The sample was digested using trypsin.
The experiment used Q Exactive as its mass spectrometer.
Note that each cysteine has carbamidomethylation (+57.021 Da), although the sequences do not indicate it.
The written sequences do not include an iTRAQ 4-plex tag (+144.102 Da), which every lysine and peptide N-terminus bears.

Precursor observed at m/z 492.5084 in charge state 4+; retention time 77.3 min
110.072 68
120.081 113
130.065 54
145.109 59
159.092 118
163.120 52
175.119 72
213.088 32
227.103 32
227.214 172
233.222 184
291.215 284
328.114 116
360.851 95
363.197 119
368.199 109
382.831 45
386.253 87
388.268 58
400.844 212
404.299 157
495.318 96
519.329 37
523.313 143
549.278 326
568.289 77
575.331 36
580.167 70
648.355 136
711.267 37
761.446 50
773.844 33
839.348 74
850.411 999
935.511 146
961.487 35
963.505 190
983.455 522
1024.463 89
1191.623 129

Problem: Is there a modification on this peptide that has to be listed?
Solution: Negative.

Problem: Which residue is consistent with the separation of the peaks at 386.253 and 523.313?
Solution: Subtraction gives 137.060, which matches the residue mass of histidine (H) (137.059).

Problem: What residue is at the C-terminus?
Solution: R = arginine.

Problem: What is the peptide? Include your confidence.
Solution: IQHPDDLLDQVWTSR [very high]

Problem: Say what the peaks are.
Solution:
110.072  immonium H
145.109  intact tag
159.092  immonium W
175.119  y1
213.088  internal PD
328.114  internal PDD
363.197  y3
368.199  b5²⁺
386.253  b2
495.318  a3
523.313  b3
549.278  y4
648.355  y5
850.411  b6
935.511  a7
963.505  b7
1191.623  b9

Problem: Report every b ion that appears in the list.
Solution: b2, b3, b5, b6, b7 and b9.

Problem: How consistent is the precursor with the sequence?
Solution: The error is +0.7 ppm relative to the theoretical m/z of 492.5080.

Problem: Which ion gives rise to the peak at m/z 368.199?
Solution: m/z 368.199 is b5²⁺: the first 5 residues (IQHPD), charge 2+.